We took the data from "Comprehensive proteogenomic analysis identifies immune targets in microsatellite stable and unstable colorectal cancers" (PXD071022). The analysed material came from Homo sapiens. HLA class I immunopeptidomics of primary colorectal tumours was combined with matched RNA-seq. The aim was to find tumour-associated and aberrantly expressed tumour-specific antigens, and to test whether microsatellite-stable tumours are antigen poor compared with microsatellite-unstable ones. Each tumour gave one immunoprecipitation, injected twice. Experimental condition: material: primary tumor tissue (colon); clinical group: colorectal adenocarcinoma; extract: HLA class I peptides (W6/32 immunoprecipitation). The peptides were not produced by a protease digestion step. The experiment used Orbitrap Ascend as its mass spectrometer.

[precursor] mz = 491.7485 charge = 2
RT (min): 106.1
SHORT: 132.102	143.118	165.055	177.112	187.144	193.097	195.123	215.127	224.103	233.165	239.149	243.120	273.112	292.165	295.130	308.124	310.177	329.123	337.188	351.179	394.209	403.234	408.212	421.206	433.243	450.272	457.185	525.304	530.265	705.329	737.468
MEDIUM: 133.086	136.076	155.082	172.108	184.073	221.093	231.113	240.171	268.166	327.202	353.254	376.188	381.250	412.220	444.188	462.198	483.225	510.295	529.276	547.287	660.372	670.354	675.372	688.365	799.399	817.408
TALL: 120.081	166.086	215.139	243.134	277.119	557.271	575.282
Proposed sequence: YGSPGILEF
P(correct): 99%
Mods: none; Elemental formula: C47H67N9O14; Precursor mass error: +1.7 ppm; Backbone bonds with an ion: 6 of 8; Observed mass: 981.482 Da
Fragment assignments: 166.09 -> y1 +F | 295.13 -> y2 +E | 408.21 -> y3 +L | 675.37 -> y6 +PGI | 221.09 -> b2 +YG | 308.12 -> b3 +S | 462.20 -> b5 +PG | 575.28 -> b6 +I | 688.37 -> b7 +L | 817.41 -> b8 +E | 277.12 -> y2-H2O | 444.19 -> b5-H2O | 557.27 -> b6-H2O | 670.35 -> b7-H2O | 799.40 -> b8-H2O | 193.10 -> a2 | 547.29 -> a6 | 660.37 -> a7 | 155.08 -> PG internal | 215.14 -> LE-CO internal | 243.13 -> LE internal | 268.17 -> PGI internal | 381.25 -> PGIL internal | 510.30 -> PGILE internal | 120.08 -> imm(F) | 136.08 -> imm(Y)